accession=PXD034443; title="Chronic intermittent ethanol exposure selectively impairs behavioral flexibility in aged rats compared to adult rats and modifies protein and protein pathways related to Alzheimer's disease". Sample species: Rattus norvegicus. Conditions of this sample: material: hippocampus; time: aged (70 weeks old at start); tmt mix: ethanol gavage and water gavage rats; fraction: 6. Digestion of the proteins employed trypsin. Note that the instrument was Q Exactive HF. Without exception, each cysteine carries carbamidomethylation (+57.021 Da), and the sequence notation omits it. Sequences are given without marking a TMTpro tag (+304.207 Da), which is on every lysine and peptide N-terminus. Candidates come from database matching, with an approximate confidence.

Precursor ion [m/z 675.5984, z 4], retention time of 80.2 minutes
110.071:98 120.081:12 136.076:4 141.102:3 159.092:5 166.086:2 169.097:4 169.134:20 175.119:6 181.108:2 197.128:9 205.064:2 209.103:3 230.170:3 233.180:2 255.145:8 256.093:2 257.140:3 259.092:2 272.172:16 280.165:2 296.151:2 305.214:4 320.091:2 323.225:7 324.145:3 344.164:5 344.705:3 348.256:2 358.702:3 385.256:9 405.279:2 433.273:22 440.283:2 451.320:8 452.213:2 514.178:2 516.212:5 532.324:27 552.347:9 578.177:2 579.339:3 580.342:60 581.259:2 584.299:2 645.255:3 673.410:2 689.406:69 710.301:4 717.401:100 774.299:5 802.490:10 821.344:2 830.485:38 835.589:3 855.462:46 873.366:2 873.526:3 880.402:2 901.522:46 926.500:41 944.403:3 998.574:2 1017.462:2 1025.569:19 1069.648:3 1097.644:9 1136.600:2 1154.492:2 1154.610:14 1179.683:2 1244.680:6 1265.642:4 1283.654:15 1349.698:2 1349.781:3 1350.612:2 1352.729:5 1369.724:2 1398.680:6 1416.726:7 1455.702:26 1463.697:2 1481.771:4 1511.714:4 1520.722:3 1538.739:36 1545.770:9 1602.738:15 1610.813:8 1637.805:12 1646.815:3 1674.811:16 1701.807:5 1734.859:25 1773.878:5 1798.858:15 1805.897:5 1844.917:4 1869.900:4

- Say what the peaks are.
  110.07: imm. H, 120.08: imm. F, 141.10: internal AP-CO, 159.09: imm. W, 169.10: internal AP, 169.13: internal PV-CO, 175.12: y_1+, 181.11: internal AH-CO, 197.13: internal PV, 205.06: internal M(+15.99)G, 209.10: internal AH, 255.15: y_2-NH3+, 259.09: internal EE, 272.17: y_2+, 296.15: internal HW-CO, 305.21: whole tag, 320.09: internal M(+15.99)GD, 324.15: internal HW, 344.16: internal PVM(+15.99), 385.26: y_3+, 405.28: a_1+, 433.27: b_1+, 516.21: internal PVM(+15.99)GD, 532.32: y_4+, 552.35: a_2+, 580.34: b_2+, 584.30: internal HWFL, 645.26: internal PVM(+15.99)GDE, 689.41: a_3+, 717.40: b_3+, 802.49: a_4+, 830.49: b_4+, 855.46: y_6+, 873.53: a_5+, 901.52: b_5+, 926.50: y_7+, 998.57: b_6+, 1025.57: y_8+, 1069.65: a_7+, 1097.64: b_7+, 1136.60: y_9-H2O+, 1154.61: y_9+, 1244.68: b_8+, 1265.64: y_10-H2O+, 1283.65: y_10+, 1352.73: b_10-CH4SO+, 1398.68: y_11+, 1416.73: b_10+, 1455.70: y_12+, 1481.77: b_11-CH4SO+, 1538.74: y_13-CH4SO+, 1545.77: b_11+, 1602.74: y_13+, 1610.81: b_12-CH4SO+, 1637.81: y_14-CH4SO+, 1646.82: a_12+, 1674.81: b_12+, 1701.81: y_14+, 1734.86: y_15-CH4SO+, 1773.88: b_13+, 1798.86: y_15+, 1805.90: y_16-CH4SO+, 1844.92: b_14+, 1869.90: y_16+

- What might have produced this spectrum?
  QFHLAPVM(+15.99)GDEEVAHWFLPR (secure)

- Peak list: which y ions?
  y1, y2, y3, y4, y6, y7, y8, y9, y10, y11, y12, y13, y14, y15 and y16.

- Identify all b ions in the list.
  b1, b2, b3, b4, b5, b6, b7, b8, b10, b11, b12, b13 and b14.

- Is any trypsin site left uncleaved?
  Zero missed sites.